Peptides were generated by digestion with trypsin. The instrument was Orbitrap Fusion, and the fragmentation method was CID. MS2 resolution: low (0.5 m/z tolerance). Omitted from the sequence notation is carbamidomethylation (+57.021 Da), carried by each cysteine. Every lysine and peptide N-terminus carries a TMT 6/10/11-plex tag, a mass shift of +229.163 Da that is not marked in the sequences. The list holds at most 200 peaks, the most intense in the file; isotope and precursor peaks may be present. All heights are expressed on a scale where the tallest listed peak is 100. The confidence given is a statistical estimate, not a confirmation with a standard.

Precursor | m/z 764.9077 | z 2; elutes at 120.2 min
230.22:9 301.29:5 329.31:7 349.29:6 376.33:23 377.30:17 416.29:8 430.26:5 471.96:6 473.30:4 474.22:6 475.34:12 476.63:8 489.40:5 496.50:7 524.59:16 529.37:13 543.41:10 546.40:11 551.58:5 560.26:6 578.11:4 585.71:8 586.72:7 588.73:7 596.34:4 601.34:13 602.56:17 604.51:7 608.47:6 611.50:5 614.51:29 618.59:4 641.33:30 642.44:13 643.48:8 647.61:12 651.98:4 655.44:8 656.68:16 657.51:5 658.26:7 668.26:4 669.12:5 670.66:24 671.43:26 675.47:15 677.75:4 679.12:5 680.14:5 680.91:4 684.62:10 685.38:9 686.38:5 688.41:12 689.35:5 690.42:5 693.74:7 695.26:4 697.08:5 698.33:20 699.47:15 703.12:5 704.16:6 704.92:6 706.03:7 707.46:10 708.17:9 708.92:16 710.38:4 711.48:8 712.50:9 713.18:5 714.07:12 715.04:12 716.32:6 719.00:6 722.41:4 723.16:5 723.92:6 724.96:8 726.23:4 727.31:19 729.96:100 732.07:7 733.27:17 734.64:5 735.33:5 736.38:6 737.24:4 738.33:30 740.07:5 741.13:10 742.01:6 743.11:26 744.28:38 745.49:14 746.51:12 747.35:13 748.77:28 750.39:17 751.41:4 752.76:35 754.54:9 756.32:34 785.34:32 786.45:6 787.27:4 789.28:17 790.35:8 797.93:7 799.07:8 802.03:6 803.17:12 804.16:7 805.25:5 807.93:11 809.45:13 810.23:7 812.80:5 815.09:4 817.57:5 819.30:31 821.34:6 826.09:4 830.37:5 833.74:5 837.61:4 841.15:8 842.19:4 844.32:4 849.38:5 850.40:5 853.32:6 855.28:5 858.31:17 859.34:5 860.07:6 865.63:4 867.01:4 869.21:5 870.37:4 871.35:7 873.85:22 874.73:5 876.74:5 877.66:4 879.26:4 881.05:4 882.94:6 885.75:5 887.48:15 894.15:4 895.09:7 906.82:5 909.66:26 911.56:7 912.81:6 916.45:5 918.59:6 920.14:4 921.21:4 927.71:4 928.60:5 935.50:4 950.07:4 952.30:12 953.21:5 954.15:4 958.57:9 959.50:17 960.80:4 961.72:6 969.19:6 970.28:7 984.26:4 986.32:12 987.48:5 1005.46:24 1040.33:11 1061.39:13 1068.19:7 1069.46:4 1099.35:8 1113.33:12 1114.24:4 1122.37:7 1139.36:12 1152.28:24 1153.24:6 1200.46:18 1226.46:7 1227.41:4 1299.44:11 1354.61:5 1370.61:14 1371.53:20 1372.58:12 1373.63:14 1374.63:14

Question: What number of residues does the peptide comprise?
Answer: 11 amino acid residues.

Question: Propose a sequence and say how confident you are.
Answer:
  FFFNPSAVSQR, very high

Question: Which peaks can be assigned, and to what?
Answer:
  560.26 y5
  744.28 y7
  858.31 y8
  1005.46 y9
  671.43 b3
  785.34 b4
  1226.46 b9
  1354.61 b10
  727.31 y7-NH3
  786.45 b4 iso1
  859.34 y8 iso1
  1227.41 b9 iso1

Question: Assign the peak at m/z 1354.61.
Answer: That peak, m/z 1354.61, is b10: the first 10 residues (FFFNPSAVSQ), charge 1+.

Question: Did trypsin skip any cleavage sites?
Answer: No.